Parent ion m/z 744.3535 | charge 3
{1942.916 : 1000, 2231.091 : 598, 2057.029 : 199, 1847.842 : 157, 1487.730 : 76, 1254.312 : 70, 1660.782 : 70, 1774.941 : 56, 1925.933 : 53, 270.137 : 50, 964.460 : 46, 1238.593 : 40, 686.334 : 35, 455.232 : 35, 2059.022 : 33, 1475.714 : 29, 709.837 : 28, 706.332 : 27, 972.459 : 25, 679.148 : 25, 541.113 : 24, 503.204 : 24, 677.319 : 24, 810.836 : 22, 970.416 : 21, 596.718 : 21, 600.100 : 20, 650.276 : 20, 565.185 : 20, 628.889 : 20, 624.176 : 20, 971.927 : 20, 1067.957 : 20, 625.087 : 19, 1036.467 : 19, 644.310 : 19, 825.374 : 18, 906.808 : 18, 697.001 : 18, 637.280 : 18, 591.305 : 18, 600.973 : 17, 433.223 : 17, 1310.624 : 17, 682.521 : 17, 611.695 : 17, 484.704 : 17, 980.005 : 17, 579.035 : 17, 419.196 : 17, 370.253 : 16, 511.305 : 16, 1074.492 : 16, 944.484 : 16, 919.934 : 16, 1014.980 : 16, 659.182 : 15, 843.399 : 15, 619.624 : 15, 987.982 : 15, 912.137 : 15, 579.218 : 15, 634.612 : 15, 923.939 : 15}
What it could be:
* SSIPWQDRPENSKDVMWR	probable, 90%
PTMs: none
Chemical formula: C97H147N29O30S
Theoretical neutral mass: 2230.0589 Da
Precursor error: -9.1 ppm
Matched intensity: 6%
Bonds covered: 6 of 17
Protein's organism: Flavobacterium johnsoniae
Neutral mass: 2230.039 Da
Fragment ions:
  1660.78 y13+
  686.33 y16+++
  706.33 y5+
  972.46 y15++
  591.31 y4+
  923.94 y14++

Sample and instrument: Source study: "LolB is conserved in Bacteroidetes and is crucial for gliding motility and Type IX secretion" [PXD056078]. Species of origin: Flavobacterium johnsoniae. Digestion enzyme: trypsin. The mass spectrometer was timsTOF Pro.